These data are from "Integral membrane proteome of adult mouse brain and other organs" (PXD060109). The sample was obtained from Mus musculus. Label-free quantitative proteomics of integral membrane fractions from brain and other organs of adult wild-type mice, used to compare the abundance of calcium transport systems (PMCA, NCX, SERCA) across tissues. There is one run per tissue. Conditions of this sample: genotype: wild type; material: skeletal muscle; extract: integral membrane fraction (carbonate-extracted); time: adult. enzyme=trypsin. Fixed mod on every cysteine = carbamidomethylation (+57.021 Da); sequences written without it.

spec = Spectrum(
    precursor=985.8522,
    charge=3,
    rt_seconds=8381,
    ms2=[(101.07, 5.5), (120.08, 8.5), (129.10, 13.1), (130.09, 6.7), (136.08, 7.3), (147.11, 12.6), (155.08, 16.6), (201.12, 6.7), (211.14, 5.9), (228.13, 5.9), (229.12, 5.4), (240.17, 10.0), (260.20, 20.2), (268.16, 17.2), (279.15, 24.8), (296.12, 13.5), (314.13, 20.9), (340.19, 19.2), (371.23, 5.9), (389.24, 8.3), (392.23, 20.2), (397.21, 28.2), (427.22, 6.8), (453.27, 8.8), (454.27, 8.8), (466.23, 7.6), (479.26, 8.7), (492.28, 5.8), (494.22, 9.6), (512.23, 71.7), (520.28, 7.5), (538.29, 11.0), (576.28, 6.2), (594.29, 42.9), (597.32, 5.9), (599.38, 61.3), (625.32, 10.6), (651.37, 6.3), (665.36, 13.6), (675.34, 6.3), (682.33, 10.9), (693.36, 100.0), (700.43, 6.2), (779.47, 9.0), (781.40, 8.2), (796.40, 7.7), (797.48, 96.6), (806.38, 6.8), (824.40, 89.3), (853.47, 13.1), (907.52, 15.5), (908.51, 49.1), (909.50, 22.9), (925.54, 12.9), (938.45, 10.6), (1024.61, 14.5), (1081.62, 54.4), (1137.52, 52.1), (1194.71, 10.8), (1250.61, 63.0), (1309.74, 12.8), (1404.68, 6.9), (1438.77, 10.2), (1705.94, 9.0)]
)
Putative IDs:
1. [Formyl]-IHISDVMPTDLPGLEDLGVQPTPLELK (90%)
Mods: formylation on the N-terminus; Theoretical neutral mass: 2954.5311 Da; Error: +1.2 ppm; Matched intensity: 91%; Bond coverage: 21 of 26; From protein: NADH dehydrogenase [ubiquinone] 1 alpha subcomplex subunit 9, mitochondrial (Ndufa9, Q9DC69); Residues: 322-348
Peak annotations: 693.36 is b6, 797.48 is y7, 824.40 is b7, 512.23 is int PGLED, 1250.61 is b11, 599.38 is y5, 1081.62 is y10, 1137.52 is b10, 908.51 is y8-NH3, 594.29 is b5, 397.21 is int PGLE, 279.15 is b2, 314.13 is int PTD, 260.20 is y2, 392.23 is b3, 340.19 is int PLE, 268.16 is int LPG, 155.08 is int PG, 907.52 is y8-H2O, 1024.61 is y9, 665.36 is a6, 296.12 is int PTD-H2O, 129.10 is y1-H2O, 853.47 is y16^2+, 925.54 is y8, 1309.74 is y12, 147.11 is y1, 538.29 is int PTPLE, 1194.71 is y11, 625.32 is int PGLEDL, 1438.77 is y13, 779.47 is y7-H2O, 1705.94 is y16, 453.27 is int PLEL, 454.27 is y8-H2O^2+, 479.26 is b4, 389.24 is y3, 796.40 is a7, 1404.68 is b13, 427.22 is int PTDL, 806.38 is b7-H2O, 201.12 is int IS, 130.09 is y1-NH3, 651.37 is int PTPLEL, 675.34 is b6-H2O, 576.28 is b5-H2O, 700.43 is y6, 211.14 is int LP, 371.23 is y3-H2O, 228.13 is int VQ, 101.07 is Imm-Q, 229.12 is int DL